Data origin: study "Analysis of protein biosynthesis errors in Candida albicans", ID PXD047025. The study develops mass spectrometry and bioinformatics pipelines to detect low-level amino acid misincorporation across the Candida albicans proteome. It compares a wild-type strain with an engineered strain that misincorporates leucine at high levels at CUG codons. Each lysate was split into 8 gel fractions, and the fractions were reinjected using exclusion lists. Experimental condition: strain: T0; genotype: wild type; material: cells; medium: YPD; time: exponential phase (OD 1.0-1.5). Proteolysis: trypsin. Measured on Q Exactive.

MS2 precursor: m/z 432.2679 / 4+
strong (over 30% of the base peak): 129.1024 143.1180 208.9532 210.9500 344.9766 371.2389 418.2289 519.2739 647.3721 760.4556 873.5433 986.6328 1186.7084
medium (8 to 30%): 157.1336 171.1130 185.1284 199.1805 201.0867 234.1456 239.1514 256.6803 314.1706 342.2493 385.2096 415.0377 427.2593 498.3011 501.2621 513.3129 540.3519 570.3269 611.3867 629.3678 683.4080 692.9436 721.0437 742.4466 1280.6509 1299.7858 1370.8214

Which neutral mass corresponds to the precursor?
The neutral mass is 1725.042 Da, from (m/z − 1.00728) × 4.

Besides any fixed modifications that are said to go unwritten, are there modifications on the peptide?
None to report.

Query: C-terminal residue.
Lysine (K).

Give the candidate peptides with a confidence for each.
GIGKAIAEILLKTPSSK (confidence 0.99)

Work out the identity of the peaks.
a2 at 143.1180, y1-H2O at 129.1024, y7 at 760.4556, y8 at 873.5433, y4 at 418.2289, y11 at 1186.7084, y6 at 647.3721, y5 at 519.2739, y9 at 986.6328, y13 at 1370.8214, int IAE at 314.1706, b5 at 427.2593, b7 at 611.3867, y12 at 1299.7858, y5-H2O at 501.2621, y7-H2O at 742.4466, b6 at 540.3519, int AI-CO at 157.1336, int AI at 185.1284, int AE at 201.0867, y2 at 234.1456, b2 at 171.1130, b15^3 at 498.3011, int AIAE at 385.2096, y6-H2O at 629.3678

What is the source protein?
Fma1p (FMA1, A0A1D8PDA4), residues 13 to 29.